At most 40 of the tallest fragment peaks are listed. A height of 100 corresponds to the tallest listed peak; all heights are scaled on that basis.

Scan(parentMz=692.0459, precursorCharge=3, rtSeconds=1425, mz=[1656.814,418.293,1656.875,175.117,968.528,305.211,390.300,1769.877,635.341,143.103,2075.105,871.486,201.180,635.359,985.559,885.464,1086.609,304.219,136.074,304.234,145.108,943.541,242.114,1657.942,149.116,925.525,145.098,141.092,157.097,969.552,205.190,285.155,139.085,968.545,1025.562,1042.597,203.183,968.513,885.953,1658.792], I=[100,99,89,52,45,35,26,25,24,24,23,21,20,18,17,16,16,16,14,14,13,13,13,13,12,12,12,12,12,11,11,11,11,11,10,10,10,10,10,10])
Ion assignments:
- y1, 175.117
- y5, 635.359
- y8, 985.559
- y9, 1086.609
- y15, 1656.814
- b1, 418.293
- y7-NH3, 871.486
- y8-NH3, 968.528
- a1, 390.300
- int(PSG), 242.114
- immonium Y, 136.074
- whole tag, 305.211
Likeliest peptide: (+304.21)-LPSGAEETPPRPSLYR (0.90)
Mods: an iTRAQ 8-plex tag on the N-terminus | Calculated mass: 2073.1162 Da | Share of listed intensity explained: 49% | Bond coverage: 5 of 15 | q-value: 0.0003 | Protein's organism: Felis catus | Residues the ladder does not order: P2-E7, P9-R11, P12-Y15

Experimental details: Species: Felis catus. Conditions of this sample: time: 7 days post-infection. Enzyme: trypsin. Measured on TripleTOF 5600.